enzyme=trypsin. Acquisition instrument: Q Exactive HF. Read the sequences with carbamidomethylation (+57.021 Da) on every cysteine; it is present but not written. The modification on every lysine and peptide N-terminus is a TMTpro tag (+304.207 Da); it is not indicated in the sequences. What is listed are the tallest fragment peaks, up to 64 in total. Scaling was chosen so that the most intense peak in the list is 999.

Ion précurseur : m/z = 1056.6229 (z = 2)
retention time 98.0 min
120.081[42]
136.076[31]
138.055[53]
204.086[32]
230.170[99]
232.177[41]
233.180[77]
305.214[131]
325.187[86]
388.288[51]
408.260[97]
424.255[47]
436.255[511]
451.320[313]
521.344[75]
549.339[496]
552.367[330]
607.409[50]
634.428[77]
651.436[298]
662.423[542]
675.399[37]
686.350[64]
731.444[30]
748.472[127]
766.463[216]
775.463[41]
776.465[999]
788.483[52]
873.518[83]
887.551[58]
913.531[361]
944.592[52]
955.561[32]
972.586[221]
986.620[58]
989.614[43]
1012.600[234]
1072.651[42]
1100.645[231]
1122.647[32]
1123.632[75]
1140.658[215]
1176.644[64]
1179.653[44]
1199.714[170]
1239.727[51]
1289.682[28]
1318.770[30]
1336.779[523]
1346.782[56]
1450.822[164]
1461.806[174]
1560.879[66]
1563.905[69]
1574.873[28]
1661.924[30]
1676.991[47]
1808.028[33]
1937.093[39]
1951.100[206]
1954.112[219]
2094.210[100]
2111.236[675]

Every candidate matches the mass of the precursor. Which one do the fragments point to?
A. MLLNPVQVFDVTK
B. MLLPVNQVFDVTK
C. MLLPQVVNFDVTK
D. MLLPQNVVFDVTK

A. Matched ions (b and y): 24 for A, 20 for B, 18 for C and 19 for D.

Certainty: very high, 99%
Fragment assignments:
y1+: 451.320
y2+: 552.367
y3+: 651.436
y4+: 766.463
y5+: 913.531
y6+: 1012.600
y7+: 1140.658
y8+: 1239.727
y9+: 1336.779
y10+: 1450.822
y11+: 1563.905
y12+: 1676.991
b1+: 436.255
b2+: 549.339
b3+: 662.423
b4+: 776.465
b5+: 873.518
b6+: 972.586
b7+: 1100.645
b8+: 1199.714
b9+: 1346.782
b10+: 1461.806
b11+: 1560.879
b12+: 1661.924
y7-H2O+: 1122.647
y7-NH3+: 1123.632
y9-H2O+: 1318.770
b6-NH3+: 955.561
a1+: 408.260
a2+: 521.344
a3+: 634.428
a4+: 748.472
a6+: 944.592
a7+: 1072.651
internal-LNP: 325.187
internal-LNPV: 424.255
internal-PVQVFD: 686.350
immonium F: 120.081
whole tag: 305.214